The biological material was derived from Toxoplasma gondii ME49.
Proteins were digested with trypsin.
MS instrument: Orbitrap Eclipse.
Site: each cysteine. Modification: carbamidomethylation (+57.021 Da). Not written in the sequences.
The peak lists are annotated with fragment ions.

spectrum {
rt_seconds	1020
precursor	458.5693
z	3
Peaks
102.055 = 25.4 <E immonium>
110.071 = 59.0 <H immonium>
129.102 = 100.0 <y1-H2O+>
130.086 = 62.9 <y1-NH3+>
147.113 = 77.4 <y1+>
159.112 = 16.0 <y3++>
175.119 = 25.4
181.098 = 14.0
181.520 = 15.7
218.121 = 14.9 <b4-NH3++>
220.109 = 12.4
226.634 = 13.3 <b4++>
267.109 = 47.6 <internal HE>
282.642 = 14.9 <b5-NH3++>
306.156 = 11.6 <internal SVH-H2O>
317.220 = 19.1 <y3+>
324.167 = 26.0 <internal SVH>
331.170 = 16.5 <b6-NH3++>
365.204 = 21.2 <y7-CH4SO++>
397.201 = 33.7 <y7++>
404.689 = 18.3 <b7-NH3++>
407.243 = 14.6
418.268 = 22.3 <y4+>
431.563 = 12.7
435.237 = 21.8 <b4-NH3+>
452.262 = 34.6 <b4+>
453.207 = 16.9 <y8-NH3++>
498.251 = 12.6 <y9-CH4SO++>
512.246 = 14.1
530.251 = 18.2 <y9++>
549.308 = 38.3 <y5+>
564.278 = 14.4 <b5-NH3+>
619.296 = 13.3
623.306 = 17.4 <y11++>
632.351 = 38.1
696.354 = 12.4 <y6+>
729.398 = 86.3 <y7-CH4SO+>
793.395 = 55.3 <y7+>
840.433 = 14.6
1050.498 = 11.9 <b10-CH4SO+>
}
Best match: KSVHEPM(+15.99)MTGLK (highly likely); alternatively KSVHEPMM(+15.99)TGLK (less likely)
Same sequence; the site is what is uncertain.
Theoretical neutral mass: 1372.6843 Da; Matched intensity: 84%; Cleavages seen: 9 of 11; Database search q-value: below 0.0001; Protein match: ATP synthase subunit alpha (TGME49_204400, S8F8X7); Taxon: Toxoplasma gondii; Precursor neutral mass: 1372.686 Da